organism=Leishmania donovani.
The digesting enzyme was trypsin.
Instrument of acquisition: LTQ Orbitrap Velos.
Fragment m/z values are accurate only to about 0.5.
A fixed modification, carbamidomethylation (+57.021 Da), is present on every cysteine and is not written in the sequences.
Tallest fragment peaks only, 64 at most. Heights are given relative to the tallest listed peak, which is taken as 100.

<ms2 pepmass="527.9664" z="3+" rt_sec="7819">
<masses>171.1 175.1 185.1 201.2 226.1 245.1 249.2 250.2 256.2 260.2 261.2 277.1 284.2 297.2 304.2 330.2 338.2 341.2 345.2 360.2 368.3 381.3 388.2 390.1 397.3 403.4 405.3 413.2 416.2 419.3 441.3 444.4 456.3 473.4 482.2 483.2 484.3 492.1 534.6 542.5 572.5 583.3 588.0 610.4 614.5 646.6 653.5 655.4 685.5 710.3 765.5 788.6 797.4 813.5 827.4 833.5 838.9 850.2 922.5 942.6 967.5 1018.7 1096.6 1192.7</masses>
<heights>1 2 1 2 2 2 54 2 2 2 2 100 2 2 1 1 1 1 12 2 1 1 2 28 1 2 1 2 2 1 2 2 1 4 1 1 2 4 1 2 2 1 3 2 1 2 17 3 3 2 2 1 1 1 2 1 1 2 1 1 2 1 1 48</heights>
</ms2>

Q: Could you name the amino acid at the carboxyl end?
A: That is arginine (R).

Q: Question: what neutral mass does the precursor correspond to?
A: Taking the proton mass 1.00728 off the m/z and then multiplying by 3 gives 1580.877 Da.

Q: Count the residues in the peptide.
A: 13 amino acid residues.

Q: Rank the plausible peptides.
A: YLIPQALQLHTER [99%]

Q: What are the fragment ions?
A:
m/z 277.1: b2
m/z 249.2: a2
m/z 1192.7: y10
m/z 390.1: b3
m/z 653.5: y11(2+)
m/z 655.4: y5
m/z 588.0: y10-18(2+)
m/z 710.3: y12(2+)
m/z 765.5: y6-18

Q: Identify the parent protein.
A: Leishmanolysin (gp63, P23223), residues 146 to 158 (shared; other genes: 25).

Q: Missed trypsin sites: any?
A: Missed sites: 0.